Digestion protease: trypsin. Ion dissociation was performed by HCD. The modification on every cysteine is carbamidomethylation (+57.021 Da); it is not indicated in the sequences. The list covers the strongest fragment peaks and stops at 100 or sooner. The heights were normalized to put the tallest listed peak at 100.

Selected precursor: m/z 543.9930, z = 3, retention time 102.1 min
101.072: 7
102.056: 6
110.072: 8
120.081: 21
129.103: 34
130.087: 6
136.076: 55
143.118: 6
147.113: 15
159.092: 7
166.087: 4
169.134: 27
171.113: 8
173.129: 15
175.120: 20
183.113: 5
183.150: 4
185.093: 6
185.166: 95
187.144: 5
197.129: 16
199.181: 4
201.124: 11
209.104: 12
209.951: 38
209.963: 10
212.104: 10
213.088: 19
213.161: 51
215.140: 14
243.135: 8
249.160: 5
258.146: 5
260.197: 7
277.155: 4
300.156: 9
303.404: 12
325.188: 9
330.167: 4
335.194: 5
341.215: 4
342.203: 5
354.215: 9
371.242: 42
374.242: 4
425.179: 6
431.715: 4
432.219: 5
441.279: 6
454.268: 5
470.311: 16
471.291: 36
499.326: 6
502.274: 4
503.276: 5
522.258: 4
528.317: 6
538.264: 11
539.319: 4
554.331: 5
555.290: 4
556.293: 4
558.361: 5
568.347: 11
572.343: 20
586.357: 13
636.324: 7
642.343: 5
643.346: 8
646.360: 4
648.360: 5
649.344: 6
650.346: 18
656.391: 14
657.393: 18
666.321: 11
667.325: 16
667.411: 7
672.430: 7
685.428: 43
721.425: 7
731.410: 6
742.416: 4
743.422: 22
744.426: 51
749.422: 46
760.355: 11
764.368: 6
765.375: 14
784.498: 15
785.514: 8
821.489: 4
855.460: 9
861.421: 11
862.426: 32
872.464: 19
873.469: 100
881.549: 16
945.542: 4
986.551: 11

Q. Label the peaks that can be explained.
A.
129.103 y1-H2O
130.087 y1-NH3
136.076 immonium Y
147.113 y1
258.146 int(VTG)
260.197 y2
325.188 int(PNL)
374.242 y3
441.279 y8++
454.268 y4-NH3
471.291 y4
499.326 b5
554.331 y5-H2O
558.361 a6
568.347 b6-H2O
572.343 y5
586.357 b6
667.411 y6-H2O
685.428 y6
721.425 a7
731.410 b7-H2O
749.422 b7
784.498 y7
881.549 y8
945.542 b9

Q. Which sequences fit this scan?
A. KVTGISYPVLTPNLK, probability 99%

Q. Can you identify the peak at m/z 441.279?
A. m/z 441.279: y8++, the last 8 residues (PVLTPNLK), charge 2+.

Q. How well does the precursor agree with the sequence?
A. A theoretical m/z of 543.9907 puts the error at +4.3 ppm.

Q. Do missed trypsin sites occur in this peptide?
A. 1 skipped, after K1.

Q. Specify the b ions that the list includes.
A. b5, b6, b7 and b9.